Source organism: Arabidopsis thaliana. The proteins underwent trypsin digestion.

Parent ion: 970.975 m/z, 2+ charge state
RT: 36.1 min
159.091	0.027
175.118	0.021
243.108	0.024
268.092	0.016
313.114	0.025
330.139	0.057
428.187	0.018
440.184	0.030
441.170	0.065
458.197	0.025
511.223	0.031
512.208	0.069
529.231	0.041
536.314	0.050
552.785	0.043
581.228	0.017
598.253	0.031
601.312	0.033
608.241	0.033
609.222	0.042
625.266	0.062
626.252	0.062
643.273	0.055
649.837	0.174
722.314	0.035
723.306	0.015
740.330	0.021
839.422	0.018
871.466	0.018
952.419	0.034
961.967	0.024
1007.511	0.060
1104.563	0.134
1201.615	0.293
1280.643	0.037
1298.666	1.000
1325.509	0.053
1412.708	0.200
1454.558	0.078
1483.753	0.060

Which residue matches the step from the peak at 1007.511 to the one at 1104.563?
Peak-to-peak difference 97.052; matches proline (P), residue mass 97.053.

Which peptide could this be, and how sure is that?
QSNQANPPPPATSDYVVR
Confidence: 0.99

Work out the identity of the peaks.
175.12: y1+; 536.31: y4+; 839.42: y7+; 1007.51: y9+; 1104.56: y10+; 552.79: y10++; 1201.62: y11+; 601.31: y11++; 1298.67: y12+; 649.84: y12++; 1412.71: y13+; 1483.75: y14+; 330.14: b3+; 458.20: b4+; 529.23: b5+; 643.27: b6+; 740.33: b7+; 313.11: b3-NH3+; 440.18: b4-H2O+; 441.17: b4-NH3+; 511.22: b5-H2O+; 512.21: b5-NH3+; 625.27: b6-H2O+; 626.25: b6-NH3+; 722.31: b7-H2O+; 723.31: b7-NH3+; 961.97: precursor-H2O++; 243.11: int. NQ; 428.19: int. NQAN

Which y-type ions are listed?
y1, y4, y7, y9, y10, y11, y12, y13 and y14.